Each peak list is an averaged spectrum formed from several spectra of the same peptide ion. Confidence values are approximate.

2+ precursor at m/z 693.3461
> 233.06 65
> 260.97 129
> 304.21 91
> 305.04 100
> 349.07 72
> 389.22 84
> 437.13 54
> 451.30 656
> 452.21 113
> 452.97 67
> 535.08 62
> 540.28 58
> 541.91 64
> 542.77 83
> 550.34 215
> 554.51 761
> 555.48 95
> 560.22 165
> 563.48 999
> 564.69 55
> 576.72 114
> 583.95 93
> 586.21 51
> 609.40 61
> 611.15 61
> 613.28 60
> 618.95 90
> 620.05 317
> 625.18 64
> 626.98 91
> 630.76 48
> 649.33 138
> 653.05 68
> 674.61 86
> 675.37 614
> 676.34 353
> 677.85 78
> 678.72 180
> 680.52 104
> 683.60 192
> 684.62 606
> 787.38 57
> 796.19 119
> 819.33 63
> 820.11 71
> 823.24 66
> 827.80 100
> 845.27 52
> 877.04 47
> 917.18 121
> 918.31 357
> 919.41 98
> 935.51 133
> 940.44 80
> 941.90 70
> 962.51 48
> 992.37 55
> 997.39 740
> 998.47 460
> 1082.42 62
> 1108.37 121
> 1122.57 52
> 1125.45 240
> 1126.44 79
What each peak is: 563.48 (y9^2); 997.39 (y8); 451.30 (y3); 684.62 (prec-18^2); 998.47 (y8+i); 620.05 (y10^2); 1125.45 (y9); 550.34 (y4); 560.22 (b5); 935.51 (b8); 260.97 (b2); 1108.37 (y9-17); 452.21 (y3+i); 304.21 (y2); 389.22 (b3); 940.44 (y7); 1126.44 (y9+i); 349.07 (y5^2); 233.06 (a2); 819.33 (b7-17); 1082.42 (b9)
Assignment: FLQGNEFVFER
Probability correct: 0.99
Mods: none | Calculated mass: 1384.6776 Da | Cleavages seen: 9 of 10

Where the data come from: Material from Plasmodium falciparum was analysed. Fragmentation mode: CID. Expect fragment mass errors of up to 0.5 m/z.